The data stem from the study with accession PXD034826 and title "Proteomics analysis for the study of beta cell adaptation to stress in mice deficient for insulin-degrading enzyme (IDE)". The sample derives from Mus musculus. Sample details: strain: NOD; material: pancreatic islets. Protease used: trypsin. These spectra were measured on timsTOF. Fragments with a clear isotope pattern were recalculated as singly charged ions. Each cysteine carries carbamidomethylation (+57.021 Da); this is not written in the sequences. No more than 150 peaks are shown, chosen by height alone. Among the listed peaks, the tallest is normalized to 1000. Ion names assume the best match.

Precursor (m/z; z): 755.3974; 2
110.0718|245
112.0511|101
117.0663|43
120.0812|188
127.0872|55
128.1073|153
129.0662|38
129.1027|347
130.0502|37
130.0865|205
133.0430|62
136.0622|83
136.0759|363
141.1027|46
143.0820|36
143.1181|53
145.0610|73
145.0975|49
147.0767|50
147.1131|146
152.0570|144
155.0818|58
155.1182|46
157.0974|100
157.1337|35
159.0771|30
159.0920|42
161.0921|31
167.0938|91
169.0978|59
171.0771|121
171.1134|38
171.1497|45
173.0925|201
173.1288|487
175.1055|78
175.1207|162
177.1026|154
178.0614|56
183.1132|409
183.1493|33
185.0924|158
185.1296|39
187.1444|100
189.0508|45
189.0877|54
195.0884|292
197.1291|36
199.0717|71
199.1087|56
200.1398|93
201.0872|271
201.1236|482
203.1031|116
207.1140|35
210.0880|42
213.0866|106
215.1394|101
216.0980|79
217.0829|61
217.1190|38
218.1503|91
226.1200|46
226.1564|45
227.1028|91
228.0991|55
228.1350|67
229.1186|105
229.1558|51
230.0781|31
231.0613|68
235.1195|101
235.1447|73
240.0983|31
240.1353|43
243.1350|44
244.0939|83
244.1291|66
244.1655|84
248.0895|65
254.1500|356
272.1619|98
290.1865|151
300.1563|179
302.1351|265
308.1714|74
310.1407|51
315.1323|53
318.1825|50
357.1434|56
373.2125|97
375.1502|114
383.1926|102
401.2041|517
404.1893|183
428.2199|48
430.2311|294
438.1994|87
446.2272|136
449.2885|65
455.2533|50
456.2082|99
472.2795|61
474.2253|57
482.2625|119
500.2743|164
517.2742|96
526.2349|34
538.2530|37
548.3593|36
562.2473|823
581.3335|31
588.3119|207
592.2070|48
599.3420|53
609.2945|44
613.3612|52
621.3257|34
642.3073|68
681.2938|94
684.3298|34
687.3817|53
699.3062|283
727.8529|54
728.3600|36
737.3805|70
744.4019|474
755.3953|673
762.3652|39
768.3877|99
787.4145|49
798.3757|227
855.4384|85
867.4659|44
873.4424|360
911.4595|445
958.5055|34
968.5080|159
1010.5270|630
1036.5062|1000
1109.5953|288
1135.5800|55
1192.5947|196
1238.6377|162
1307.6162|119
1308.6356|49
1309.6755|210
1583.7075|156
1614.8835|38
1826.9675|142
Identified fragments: 110.07 is imm(H) | 173.13 is a2 | 183.11 is b2-18 | 189.09 is y2-18 | 201.12 is b2 | 244.17 is a3 | 254.15 is b3-18 | 272.16 is b3 | 300.16 is int(AEV) | 302.14 is int(TAE) | 383.19 is b4-18 | 401.20 is b4 | 449.29 is int(VLVH) | 472.28 is a5 | 482.26 is b5-18 | 500.27 is b5 | 562.25 is y7 | 581.33 is b6-18 | 599.34 is b6 | 681.29 is y8-18 | 699.31 is y8 | 755.40 is parent^2+ | 798.38 is y9 | 911.46 is y10 | 1010.53 is y11 | 1109.60 is y12 | 1238.64 is y13 | 1309.68 is y14
Potential peptides:
- VTAEVVLVHPGGGSTS (confidence 0.99)
Chemical formula: C65H108N18O23
Precursor error: -2.1 ppm
Matched intensity: 38%
Taxon: Mus musculus
Precursor neutral mass: 1508.780 Da
Termini: one end was not made by the enzyme